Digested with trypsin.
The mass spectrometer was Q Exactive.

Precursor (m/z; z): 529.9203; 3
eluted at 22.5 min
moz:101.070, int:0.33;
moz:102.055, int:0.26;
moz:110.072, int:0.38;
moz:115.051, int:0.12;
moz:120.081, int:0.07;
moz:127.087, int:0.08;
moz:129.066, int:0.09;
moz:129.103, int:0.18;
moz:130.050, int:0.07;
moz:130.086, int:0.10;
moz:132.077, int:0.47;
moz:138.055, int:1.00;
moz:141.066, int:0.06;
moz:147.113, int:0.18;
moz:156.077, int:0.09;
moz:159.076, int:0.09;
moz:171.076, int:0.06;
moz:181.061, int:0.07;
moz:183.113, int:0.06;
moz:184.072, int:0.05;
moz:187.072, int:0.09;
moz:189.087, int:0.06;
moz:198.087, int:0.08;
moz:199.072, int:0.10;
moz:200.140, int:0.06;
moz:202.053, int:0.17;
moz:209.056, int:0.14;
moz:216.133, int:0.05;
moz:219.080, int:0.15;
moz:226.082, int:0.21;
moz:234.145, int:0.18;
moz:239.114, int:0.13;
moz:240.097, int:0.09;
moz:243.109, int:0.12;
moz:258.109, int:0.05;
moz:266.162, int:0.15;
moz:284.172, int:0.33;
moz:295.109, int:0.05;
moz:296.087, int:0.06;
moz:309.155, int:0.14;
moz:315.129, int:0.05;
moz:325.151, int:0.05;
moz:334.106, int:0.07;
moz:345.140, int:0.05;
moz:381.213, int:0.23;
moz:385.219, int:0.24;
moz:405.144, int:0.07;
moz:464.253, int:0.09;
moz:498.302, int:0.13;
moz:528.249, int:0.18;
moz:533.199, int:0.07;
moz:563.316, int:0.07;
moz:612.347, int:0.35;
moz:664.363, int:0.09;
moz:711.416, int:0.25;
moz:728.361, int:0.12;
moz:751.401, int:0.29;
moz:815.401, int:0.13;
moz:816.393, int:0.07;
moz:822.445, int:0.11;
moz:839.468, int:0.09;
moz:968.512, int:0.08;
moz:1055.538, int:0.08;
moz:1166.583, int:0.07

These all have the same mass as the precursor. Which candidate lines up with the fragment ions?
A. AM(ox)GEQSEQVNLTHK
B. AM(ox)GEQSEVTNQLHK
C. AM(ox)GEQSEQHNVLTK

(A)

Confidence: 0.99
Ion assignments: 147.113 y_1, 284.172 y_2, 385.219 y_3, 498.302 y_4, 612.347 y_5, 711.416 y_6, 839.468 y_7, 968.512 y_8, 1055.538 y_9, 219.080 b_2, 405.144 b_4, 533.199 b_5, 129.103 y_1-H2O, 130.086 y_1-NH3, 266.162 y_2-H2O, 822.445 y_7-NH3, 1166.583 y_10-NH3, 315.129 int GEQ, 334.106 int M(ox)GE, 345.140 int EQS, 101.070 imm(Q), 102.055 imm(E), 110.072 imm(H)
Probably co-isolated: NQSTVM(ox)FSK (2+, m/z 529.25): 234.145 y_2, 243.109 b_2, 381.213 y_3, 528.249 y_4, 728.361 y_6, 815.401 y_7